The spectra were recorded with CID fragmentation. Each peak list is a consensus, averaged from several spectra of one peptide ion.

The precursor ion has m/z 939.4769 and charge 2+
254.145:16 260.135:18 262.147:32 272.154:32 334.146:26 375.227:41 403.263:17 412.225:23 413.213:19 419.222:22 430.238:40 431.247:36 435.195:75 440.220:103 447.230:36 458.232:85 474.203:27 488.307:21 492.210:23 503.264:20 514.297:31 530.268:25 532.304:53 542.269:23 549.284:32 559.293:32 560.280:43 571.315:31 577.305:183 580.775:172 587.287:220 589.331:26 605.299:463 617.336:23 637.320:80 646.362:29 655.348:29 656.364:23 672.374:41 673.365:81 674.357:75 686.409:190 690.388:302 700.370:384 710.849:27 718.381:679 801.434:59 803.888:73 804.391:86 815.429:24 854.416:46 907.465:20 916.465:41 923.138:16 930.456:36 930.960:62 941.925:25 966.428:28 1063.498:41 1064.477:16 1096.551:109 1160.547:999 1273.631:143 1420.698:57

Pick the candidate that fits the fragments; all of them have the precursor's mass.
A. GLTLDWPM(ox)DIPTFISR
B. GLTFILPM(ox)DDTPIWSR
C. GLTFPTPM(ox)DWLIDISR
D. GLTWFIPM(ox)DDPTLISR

(D)

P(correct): 0.99
Fragment annotation:
  1160.547 y10
  718.381 b6
  605.299 b5
  700.370 b6-H2O
  690.388 a6
  587.287 b5-H2O
  686.409 y6
  577.305 a5
  580.775 y10 2+
  1273.631 y11
  1096.551 y10-CH4SO
  440.220 b4-H2O
  804.391 y13 2+ M+1
  458.232 b4
  637.320 y11 2+
  435.195 internal-TWF
  803.888 y13 2+
  930.960 prec-NH3 2+
  801.434 y7
  1420.698 y12
  854.416 y14 2+
  1063.498 y9
  375.227 y3
  916.465 y8
  430.238 a4
  930.456 prec-H2O 2+
  447.230 internal-WFI
  272.154 b3
  262.147 y2
  710.849 y12 2+
  334.146 internal-WF
  815.429 b7
  488.307 y4
  907.465 prec-CH4SO 2+
  254.145 b3-H2O